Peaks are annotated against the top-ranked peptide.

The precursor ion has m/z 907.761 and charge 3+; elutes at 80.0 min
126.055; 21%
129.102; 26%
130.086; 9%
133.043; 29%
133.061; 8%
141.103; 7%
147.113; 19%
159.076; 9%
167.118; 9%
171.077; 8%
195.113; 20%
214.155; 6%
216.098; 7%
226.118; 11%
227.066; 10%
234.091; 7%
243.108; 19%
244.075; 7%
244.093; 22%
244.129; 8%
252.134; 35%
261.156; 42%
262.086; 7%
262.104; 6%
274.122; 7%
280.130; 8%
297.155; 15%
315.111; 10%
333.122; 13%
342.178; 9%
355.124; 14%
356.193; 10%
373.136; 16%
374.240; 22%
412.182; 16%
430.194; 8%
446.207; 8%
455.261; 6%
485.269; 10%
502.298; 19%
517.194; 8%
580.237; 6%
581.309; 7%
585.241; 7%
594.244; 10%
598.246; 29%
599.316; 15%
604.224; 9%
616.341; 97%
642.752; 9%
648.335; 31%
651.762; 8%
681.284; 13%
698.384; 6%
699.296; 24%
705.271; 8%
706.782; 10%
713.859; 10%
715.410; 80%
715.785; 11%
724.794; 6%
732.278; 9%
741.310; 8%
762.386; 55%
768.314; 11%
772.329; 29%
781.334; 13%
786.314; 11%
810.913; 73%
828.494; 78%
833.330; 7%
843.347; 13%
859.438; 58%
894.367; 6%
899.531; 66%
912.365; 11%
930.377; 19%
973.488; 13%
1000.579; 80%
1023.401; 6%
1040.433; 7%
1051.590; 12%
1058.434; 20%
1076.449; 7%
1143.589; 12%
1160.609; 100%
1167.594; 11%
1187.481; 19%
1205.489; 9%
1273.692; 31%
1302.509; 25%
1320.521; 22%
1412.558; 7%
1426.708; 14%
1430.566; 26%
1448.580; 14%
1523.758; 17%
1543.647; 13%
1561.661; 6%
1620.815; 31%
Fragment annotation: 1160.609 -> y10 | 616.341 -> y5 | 715.410 -> y6 | 1000.579 -> y9 | 828.494 -> y7 | 899.531 -> y8 | 261.156 -> y2 | 1273.692 -> y11 | 598.246 -> b5-H2O | 133.043 -> C(cam) immonium | 772.329 -> b14-H2O(2+) | 1430.566 -> b13-H2O | 129.102 -> y1-H2O | 1302.509 -> b12-H2O | 699.296 -> b6-H2O | 1320.521 -> b12 | 244.093 -> int(DQ) | 374.240 -> y3 | 1058.434 -> b10-H2O | 502.298 -> y4 | 243.108 -> int(NQ) | 147.113 -> y1 | 930.377 -> b9-H2O | 1187.481 -> b11-H2O | 373.136 -> int(QED) | 412.182 -> b3-H2O | 599.316 -> y5-NH3 | 297.155 -> b2-H2O | 1448.580 -> b13 | 355.124 -> int(QED-H2O) | 1543.647 -> b14-H2O | 843.347 -> b8-H2O | 333.122 -> int(C(cam)TA) | 781.334 -> b14(2+) | 1143.589 -> y10-NH3 | 715.785 -> b13-H2O(2+) | 356.193 -> int(NQL) | 315.111 -> int(C(cam)TA-H2O) | 594.244 -> b11-H2O(2+) | 485.269 -> y4-NH3 | 342.178 -> int(VNQ) | 130.086 -> y1-NH3 | 1205.489 -> b11 | 430.194 -> b3 | 446.207 -> int(LC(cam)TA) | 651.762 -> b12-H2O(2+) | 244.129 -> y2-NH3 | 216.098 -> int(SQ) | 1076.449 -> b10 | 262.086 -> int(C(cam)T) | 234.091 -> int(C(cam)T-CO) | 244.075 -> int(C(cam)T-H2O) | 274.122 -> int(LC(cam)) | 1561.661 -> b14 | 698.384 -> y6-NH3 | 724.794 -> b13(2+) | 455.261 -> int(LVNQ)
ID: EK(cam)DGETSGSQEDQLC(cam)TALVNQLNK, unlikely; E(cam)KDGETSGSQEDQLC(cam)TALVNQLNK, unlikely
The peaks do not settle the modification site.
Precursor neutral mass: 2720.261 Da

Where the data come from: Protein digestion was performed with trypsin. Precursors were fragmented using HCD; instrument: Orbitrap Exploris 480.